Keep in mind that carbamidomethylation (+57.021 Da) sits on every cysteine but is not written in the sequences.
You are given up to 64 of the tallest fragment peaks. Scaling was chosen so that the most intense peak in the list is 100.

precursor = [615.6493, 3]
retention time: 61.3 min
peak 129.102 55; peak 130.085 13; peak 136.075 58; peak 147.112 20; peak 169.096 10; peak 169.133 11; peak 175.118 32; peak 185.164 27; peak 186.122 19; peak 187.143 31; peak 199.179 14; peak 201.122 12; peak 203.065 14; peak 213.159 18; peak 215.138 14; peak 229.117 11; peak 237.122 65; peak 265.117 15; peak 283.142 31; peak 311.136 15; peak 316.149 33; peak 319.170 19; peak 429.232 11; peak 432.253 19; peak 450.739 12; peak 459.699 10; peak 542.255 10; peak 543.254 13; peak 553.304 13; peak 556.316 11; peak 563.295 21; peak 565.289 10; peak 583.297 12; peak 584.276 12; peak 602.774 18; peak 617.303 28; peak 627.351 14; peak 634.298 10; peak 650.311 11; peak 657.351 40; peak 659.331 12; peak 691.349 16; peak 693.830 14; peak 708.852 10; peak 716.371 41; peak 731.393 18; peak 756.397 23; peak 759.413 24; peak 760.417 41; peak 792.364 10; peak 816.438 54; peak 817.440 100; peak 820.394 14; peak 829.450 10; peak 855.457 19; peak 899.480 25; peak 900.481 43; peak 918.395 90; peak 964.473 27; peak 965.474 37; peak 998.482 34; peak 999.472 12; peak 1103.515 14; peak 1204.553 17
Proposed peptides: {"SDIIVITGKPENCEAAK": "99%"}
Monoisotopic mass: 1843.9350 Da | Precursor mass error: -4.8 ppm | Matched intensity: 25% | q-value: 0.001 | From protein: Vigilin (MEDL_42451, A0A8S3T7P4)
Fragment matches:
peak 129.102 55 <y1-H2O>; peak 130.085 13 <y1-NH3>; peak 136.075 58 <?>; peak 147.112 20 <y1>; peak 169.096 10 <?>; peak 169.133 11 <?>; peak 175.118 32 <?>; peak 185.164 27 <?>; peak 186.122 19 <?>; peak 187.143 31 <?>; peak 199.179 14 <?>; peak 201.122 12 <y2-NH3>; peak 203.065 14 <b2>; peak 213.159 18 <?>; peak 215.138 14 <?>; peak 229.117 11 <?>; peak 237.122 65 <?>; peak 265.117 15 <?>; peak 283.142 31 <?>; peak 311.136 15 <?>; peak 316.149 33 <b3>; peak 319.170 19 <?>; peak 429.232 11 <b4>; peak 432.253 19 <?>; peak 450.739 12 <?>; peak 459.699 10 <y8^2+>; peak 542.255 10 <?>; peak 543.254 13 <y10-H2O^2+>; peak 553.304 13 <?>; peak 556.316 11 <?>; peak 563.295 21 <?>; peak 565.289 10 <?>; peak 583.297 12 <?>; peak 584.276 12 <?>; peak 602.774 18 <y11^2+>; peak 617.303 28 <?>; peak 627.351 14 <?>; peak 634.298 10 <?>; peak 650.311 11 <y12-H2O^2+>; peak 657.351 40 <?>; peak 659.331 12 <y12^2+>; peak 691.349 16 <?>; peak 693.830 14 <?>; peak 708.852 10 <y13^2+>; peak 716.371 41 <?>; peak 731.393 18 <?>; peak 756.397 23 <y14-H2O^2+>; peak 759.413 24 <?>; peak 760.417 41 <?>; peak 792.364 10 <?>; peak 816.438 54 <?>; peak 817.440 100 <?>; peak 820.394 14 <?>; peak 829.450 10 <?>; peak 855.457 19 <?>; peak 899.480 25 <?>; peak 900.481 43 <?>; peak 918.395 90 <y8>; peak 964.473 27 <?>; peak 965.474 37 <?>; peak 998.482 34 <?>; peak 999.472 12 <?>; peak 1103.515 14 <y10>; peak 1204.553 17 <y11>

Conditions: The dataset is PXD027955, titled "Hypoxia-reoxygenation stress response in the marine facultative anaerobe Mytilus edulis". Material from Mytilus edulis was analysed. The sample: material: digestive gland mitochondria; extract: phosphoprotein enrichment; treatment: normoxic control. Digest: trypsin. Instrument for these spectra: Q Exactive.